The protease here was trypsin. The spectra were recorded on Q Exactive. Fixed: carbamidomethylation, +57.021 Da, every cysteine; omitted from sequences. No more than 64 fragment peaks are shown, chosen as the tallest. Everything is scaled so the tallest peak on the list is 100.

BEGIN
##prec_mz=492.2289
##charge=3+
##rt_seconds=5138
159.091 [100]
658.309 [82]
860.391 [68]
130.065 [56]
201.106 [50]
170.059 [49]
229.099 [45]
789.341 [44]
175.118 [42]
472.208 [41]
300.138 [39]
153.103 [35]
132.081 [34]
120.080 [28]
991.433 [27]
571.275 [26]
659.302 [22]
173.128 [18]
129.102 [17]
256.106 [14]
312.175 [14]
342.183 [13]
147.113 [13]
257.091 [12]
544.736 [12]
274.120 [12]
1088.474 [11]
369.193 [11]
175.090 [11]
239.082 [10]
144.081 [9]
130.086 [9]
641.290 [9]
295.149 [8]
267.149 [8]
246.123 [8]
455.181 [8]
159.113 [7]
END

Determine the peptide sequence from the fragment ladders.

Precursor at m/z 492.2289 and 3+, hence neutral mass 1473.665 Da.

y-ion series, C-terminus onward, starting at 19.018 (water plus a proton):
y1 175.118: +156.100 = R
y2 312.175: +137.057 = H
y3 472.208: +160.033 = C(+57.02)
y4 571.275: +99.067 = V
y5 658.309: +87.034 = S
y6 789.341: +131.032 = M
y7 860.391: +71.050 = A
y8 991.433: +131.042 = M
y9 1088.474: +97.041 = P
Delta (MH+ - last y): 386.20 = an unassigned stretch

From these steps alone: {386.20}PMAMSVCHR.

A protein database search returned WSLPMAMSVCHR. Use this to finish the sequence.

WSL weighs 386.195, for the gap of 386.20.
Total: 1473.668 Da calculated, 1473.665 Da from the precursor.

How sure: 0.99
Peak annotations:
immonium W	159.091
y1	175.118
int. PM-CO	201.106
int. PM	229.099
a2	246.123
b2-H2O	256.106
b2	274.120
y2-NH3	295.149
int. PMA	300.138
y2	312.175
int. LPM	342.183
b3-H2O	369.193
y3-NH3	455.181
y3	472.208
y9^2	544.736
y4	571.275
y5-NH3	641.290
y5	658.309
y6	789.341
y7	860.391
y8	991.433
y9	1088.474